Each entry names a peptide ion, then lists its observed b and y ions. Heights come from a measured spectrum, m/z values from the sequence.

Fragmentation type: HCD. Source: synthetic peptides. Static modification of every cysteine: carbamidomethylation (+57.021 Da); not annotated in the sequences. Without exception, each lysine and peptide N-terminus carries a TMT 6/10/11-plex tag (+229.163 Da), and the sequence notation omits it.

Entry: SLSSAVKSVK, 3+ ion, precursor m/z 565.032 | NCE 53
317.202 100 b1
376.276 59 y1
430.286 37 b2
460.321 2 y4²⁺
475.344 17 y2
517.318 43 b3
562.376 33 y3
566.361 3 b7²⁺
604.350 55 b4
675.387 49 b5
774.456 16 b6

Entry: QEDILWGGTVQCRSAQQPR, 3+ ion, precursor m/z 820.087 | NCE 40
175.119 28 y1
272.172 23 y2
300.167 2 y5²⁺
358.229 18 b1
400.230 5 y3
421.733 3 y7²⁺
487.271 13 b2
501.749 2 y8²⁺
528.289 4 y4
599.326 11 y5
602.298 100 b3
686.358 19 y6
694.347 4 y12²⁺
715.382 55 b4
722.857 6 y13²⁺
815.897 8 y14²⁺
828.466 53 b5
872.439 9 y15²⁺
928.981 20 y16²⁺
930.467 7 b14²⁺
986.495 12 y17²⁺
1002.490 4 y8
1014.546 7 b6
1030.015 4 b16²⁺
1051.016 6 y18²⁺
1071.567 10 b7
1094.044 4 b17²⁺
1128.589 4 b8
1130.548 4 y9
1142.571 5 b18²⁺
1229.617 5 y10

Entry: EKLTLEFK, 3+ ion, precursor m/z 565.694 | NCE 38
358.739 32 b2²⁺
359.213 18 b1
376.276 51 y1
415.281 53 b3²⁺
465.805 100 b4²⁺
522.347 48 b5²⁺
523.344 77 y2
586.868 93 b6²⁺
652.387 59 y3
660.402 22 b7²⁺
668.934 31 y7²⁺
716.471 10 b2
765.471 35 y4
829.555 4 b3
866.518 30 y5
930.602 6 b4
979.603 13 y6
1043.687 5 b5
1172.729 8 b6

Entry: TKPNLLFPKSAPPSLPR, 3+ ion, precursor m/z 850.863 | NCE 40
175.119 42 y1
272.172 34 y2
331.218 29 b1
344.742 7 b2²⁺
385.256 10 y3
450.289 73 b4²⁺
472.288 5 y4
506.831 100 b5²⁺
563.373 70 b6²⁺
569.341 16 y5
591.364 4 y9²⁺
636.908 25 b7²⁺
639.890 78 y10²⁺
666.393 88 y6
688.476 56 b2
713.424 26 y11²⁺
737.430 27 y7
769.966 4 y12²⁺
824.462 41 y8
826.508 6 y13²⁺
864.063 13 b9²⁺
899.571 36 b4
907.579 18 b10²⁺
932.056 10 y15²⁺
943.098 19 b11²⁺
1012.656 37 b5
1083.666 5 b14²⁺
1110.685 6 y16²⁺
1125.740 44 b6
1140.208 4 b15²⁺
1181.720 14 y9
1188.735 14 b16²⁺
1272.808 34 b7
1278.773 84 y10
1425.842 28 y11
1538.926 8 y12
1863.105 11 y15

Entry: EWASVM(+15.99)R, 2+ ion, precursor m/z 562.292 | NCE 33
175.119 100 y1
322.154 2 y2
359.213 67 b1
545.292 26 b2
579.292 4 y5
616.329 36 b3
703.361 66 b4
765.371 12 y6
802.430 51 b5
949.465 8 b6

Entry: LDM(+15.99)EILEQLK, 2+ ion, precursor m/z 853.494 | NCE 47
343.254 36 b1
376.276 57 y1
458.281 100 b2
489.360 26 y2
605.317 3 b3
617.418 18 y3
734.359 7 b4
746.461 13 y4
847.443 3 b5
859.545 10 y5
972.629 3 y6
1101.672 2 y7

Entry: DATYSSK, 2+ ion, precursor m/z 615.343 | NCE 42
345.197 100 b1
376.276 57 y1
416.234 38 b2
463.308 46 y2
517.282 51 b3
550.340 37 y3
680.345 43 b4
713.403 32 y4
767.377 16 b5
814.451 26 y5
885.488 34 y6

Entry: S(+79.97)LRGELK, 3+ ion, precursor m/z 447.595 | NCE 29
245.184 2 y2²⁺
333.681 62 b3²⁺
362.191 7 b4²⁺
376.276 28 y1
397.169 39 b1
416.266 16 y5²⁺
426.713 22 b5²⁺
472.808 100 y6²⁺
483.255 5 b6²⁺
489.360 29 y2
618.402 5 y3
675.424 40 y4

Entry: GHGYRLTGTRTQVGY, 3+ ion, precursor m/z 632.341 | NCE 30
182.081 70 y1
239.103 82 y2
287.192 18 b1
338.171 14 y3
400.722 100 b5²⁺
424.251 23 b2
457.264 19 b6²⁺
481.272 18 b3
536.298 7 b8²⁺
664.873 11 b10²⁺
707.875 18 y12²⁺
715.397 28 b11²⁺
723.378 9 y6
736.386 14 y13²⁺
881.448 25 y8
982.495 32 y9
1095.579 32 y10

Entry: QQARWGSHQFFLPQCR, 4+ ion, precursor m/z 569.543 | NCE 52
120.081 100 immonium F
175.119 37 y1
280.634 4 y4²⁺
335.150 12 y2
357.216 18 b4²⁺
358.229 27 b1
436.897 2 b9³⁺
450.256 3 b5²⁺
463.208 12 y3
478.767 12 b6²⁺
486.287 19 b2
522.283 32 b7²⁺
557.324 13 b3
560.261 39 y4
590.812 14 b8²⁺
654.842 3 b9²⁺
673.345 6 y5
713.426 2 b4
820.413 5 y6
858.452 4 b12²⁺
967.482 2 y7
1043.558 4 b7